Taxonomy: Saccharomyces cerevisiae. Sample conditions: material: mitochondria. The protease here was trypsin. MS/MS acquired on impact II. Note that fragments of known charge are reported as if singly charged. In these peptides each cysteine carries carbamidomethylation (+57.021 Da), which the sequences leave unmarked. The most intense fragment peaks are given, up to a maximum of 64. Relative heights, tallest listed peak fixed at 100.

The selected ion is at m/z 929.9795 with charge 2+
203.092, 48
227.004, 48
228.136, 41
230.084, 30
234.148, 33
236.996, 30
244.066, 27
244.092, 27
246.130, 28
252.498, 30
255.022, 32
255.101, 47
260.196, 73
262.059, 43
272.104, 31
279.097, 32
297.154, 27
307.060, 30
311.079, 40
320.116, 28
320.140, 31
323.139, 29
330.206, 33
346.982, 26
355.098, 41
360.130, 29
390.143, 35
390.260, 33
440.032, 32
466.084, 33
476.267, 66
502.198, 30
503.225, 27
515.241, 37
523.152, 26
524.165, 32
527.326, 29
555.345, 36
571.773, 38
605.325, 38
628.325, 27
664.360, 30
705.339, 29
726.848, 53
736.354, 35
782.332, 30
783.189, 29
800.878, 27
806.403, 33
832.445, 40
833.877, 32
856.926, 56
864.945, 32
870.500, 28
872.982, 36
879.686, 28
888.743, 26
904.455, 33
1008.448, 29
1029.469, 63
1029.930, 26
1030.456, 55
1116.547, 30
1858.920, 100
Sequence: NQ[+0.9840]ETQRVGDILQSELK
Est. probability: 0.25
Alternatives: N[+0.9840]QETQRVGDILQSELK (confidence 0.10)
These differ only in where the modification sits.
Precursor neutral mass: 1857.944 Da
Matched peaks for the first candidate:
203.092, 48 ?
227.004, 48 ?
228.136, 41 ?
230.084, 30 ?
234.148, 33 ?
236.996, 30 ?
244.066, 27 ?
244.092, 27 b2
246.130, 28 ?
252.498, 30 ?
255.022, 32 ?
255.101, 47 ?
260.196, 73 y2
262.059, 43 ?
272.104, 31 ?
279.097, 32 ?
297.154, 27 ?
307.060, 30 ?
311.079, 40 ?
320.116, 28 ?
320.140, 31 ?
323.139, 29 ?
330.206, 33 ?
346.982, 26 ?
355.098, 41 ?
360.130, 29 ?
390.143, 35 ?
390.260, 33 ?
440.032, 32 ?
466.084, 33 ?
476.267, 66 y4
502.198, 30 ?
503.225, 27 ?
515.241, 37 b9^2+
523.152, 26 ?
524.165, 32 ?
527.326, 29 ?
555.345, 36 ?
571.773, 38 b10^2+
605.325, 38 ?
628.325, 27 b11^2+
664.360, 30 ?
705.339, 29 ?
726.848, 53 b13-H2O^2+
736.354, 35 ?
782.332, 30 ?
783.189, 29 ?
800.878, 27 ?
806.403, 33 ?
832.445, 40 ?
833.877, 32 ?
856.926, 56 b15^2+
864.945, 32 ?
870.500, 28 ?
872.982, 36 ?
879.686, 28 ?
888.743, 26 ?
904.455, 33 ?
1008.448, 29 ?
1029.469, 63 b9
1029.930, 26 ?
1030.456, 55 ?
1116.547, 30 ?
1858.920, 100 ?